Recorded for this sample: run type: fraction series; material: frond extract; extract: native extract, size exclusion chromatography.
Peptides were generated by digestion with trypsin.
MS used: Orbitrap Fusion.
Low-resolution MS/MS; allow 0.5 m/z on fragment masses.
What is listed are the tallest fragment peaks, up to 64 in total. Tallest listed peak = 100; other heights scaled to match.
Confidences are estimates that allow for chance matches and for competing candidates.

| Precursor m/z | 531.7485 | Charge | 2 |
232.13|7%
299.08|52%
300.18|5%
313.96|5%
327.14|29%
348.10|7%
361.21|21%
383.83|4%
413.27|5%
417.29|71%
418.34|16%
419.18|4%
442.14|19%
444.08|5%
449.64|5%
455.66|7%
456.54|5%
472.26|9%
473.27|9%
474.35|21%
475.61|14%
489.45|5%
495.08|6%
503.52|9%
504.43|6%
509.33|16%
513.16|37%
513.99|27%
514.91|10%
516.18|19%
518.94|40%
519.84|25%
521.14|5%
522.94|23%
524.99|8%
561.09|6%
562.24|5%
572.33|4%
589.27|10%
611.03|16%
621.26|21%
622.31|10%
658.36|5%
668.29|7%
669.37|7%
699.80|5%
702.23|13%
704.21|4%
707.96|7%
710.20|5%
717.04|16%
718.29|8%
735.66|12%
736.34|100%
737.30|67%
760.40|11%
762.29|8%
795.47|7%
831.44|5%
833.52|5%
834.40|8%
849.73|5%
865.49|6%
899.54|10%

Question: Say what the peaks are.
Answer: {"232.13": "y2 +GR", "361.21": "y3 +E", "474.35": "y4 +L", "621.26": "y5 +F", "736.34": "y6 +D", "899.54": "y7 +Y", "327.14": "b2 +YY", "442.14": "b3 +D", "589.27": "b4 +F", "702.23": "b5 +L", "831.44": "b6 +E", "299.08": "a2", "522.94": "parent-H2O++", "622.31": "y5 isotope"}

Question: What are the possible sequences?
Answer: {"YYDFLEGR": "99%"}